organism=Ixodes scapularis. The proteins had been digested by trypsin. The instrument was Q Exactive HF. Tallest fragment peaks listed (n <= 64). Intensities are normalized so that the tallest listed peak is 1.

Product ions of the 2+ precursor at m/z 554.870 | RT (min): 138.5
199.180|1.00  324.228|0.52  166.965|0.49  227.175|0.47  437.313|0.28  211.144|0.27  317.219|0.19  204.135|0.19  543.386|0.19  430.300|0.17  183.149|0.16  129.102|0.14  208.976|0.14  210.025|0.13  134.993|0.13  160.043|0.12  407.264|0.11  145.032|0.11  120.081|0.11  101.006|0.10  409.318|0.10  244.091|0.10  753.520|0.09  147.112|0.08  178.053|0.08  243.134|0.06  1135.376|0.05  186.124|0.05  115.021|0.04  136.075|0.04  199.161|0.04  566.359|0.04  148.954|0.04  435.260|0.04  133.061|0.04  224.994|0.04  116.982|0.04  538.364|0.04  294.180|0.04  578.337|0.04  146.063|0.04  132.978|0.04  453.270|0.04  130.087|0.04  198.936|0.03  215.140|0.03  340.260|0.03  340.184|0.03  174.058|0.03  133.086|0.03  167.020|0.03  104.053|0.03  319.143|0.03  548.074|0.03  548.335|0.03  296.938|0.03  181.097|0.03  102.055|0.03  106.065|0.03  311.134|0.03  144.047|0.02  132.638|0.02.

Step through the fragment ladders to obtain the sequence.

For precursor m/z 554.870 and charge 2+: neutral mass 1107.725 Da.

Series: y; read from: C-terminus; start: water plus a proton (19.018):
y1 147.112: +128.094 = K
y2 204.135: +57.023 = G
y3 317.219: +113.084 = L/I
y4 430.300: +113.081 = L/I
y5 543.386: +113.086 = L/I
y7 753.520: +210.134 = a gap (could be L/I + P, in either order)
Interval from the last y ion to the full peptide (MH+): 355.21 = an unresolved gap

For the b series, read from the N-terminus and start from a proton (1.007):
b2 227.175: +226.168 = maybe L/I + L/I
b4 453.270: +226.095 = a gap (could be E + P, in either order)
b5 566.359: +113.089 = L/I

The complement of y 753.520 lies 129.05 from b 227.175: E
The complement of y 753.520 lies 97.05 from b 453.270: P

Result: (226.168 Da)EPLLLLGK, incomplete where a mass is shown. Leu and Ile weigh the same, so both are written L.

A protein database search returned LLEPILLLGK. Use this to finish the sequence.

LL accounts for the 226.168 gap (calc. 226.168).
Its calculated mass is 1107.727 Da, and the precursor gives 1107.725.

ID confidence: confident
Annotation: [(102.055, "immonium E"), (129.102, "y1-H2O"), (130.087, "y1-NH3"), (147.112, "y1"), (186.124, "y2-H2O"), (199.180, "a2"), (204.135, "y2"), (227.175, "b2"), (317.219, "y3"), (324.228, "internal PIL"), (340.184, "internal LEP"), (340.260, "internal ILL"), (430.300, "y4"), (435.260, "b4-H2O"), (437.313, "internal PILL"), (453.270, "b4"), (543.386, "y5"), (548.335, "b5-H2O"), (566.359, "b5"), (753.520, "y7")]